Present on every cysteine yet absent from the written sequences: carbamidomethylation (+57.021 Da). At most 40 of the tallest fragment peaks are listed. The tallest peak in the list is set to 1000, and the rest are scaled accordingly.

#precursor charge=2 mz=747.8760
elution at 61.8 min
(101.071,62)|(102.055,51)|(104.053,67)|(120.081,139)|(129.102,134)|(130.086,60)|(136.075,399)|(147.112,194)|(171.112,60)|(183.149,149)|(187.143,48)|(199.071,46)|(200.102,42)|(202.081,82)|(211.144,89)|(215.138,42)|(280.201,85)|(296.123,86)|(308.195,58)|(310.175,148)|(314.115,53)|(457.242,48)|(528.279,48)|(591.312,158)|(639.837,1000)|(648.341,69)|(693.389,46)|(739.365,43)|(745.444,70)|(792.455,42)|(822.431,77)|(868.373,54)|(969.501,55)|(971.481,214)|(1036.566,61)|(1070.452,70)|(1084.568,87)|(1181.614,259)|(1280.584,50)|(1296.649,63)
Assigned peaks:
ion	m/z
y1 +K	147.112
y2 +Y	310.175
y3 +F	457.242
y4 +A	528.279
y8	971.481
y9 +I	1084.568
y10 +P	1181.614
y10 2+	591.312
y11 2+ +P	639.837
y1-H2O	129.102
y1-NH3	130.086
b2-H2O	199.071
b3-H2O	296.123
a1	102.055
p-NH3 2+	739.365
PI-CO internal	183.149
QA internal	200.102
PI internal	211.144
PPI internal	308.195
imm. Q	101.071
imm. F	120.081
imm. Y	136.075
Best match: ESPPISDLQAFYK - 99%
Chemical formula: C69H103N15O22; Monoisotopic mass: 1493.7402 Da; Matched intensity: 76%; Cleavages seen: 8 of 12; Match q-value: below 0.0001; Measured neutral mass: 1493.737 Da; Residues the ladder does not order: E1-S2, S6-Q9

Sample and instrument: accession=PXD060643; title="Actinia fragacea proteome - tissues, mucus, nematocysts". The sample was obtained from Actinia fragacea. The sample: material: nematocysts; extract: SDT buffer protein extract, trypsin digest. Proteins were cut into peptides with trypsin. The mass spectrometer used for acquisition was Q Exactive HF.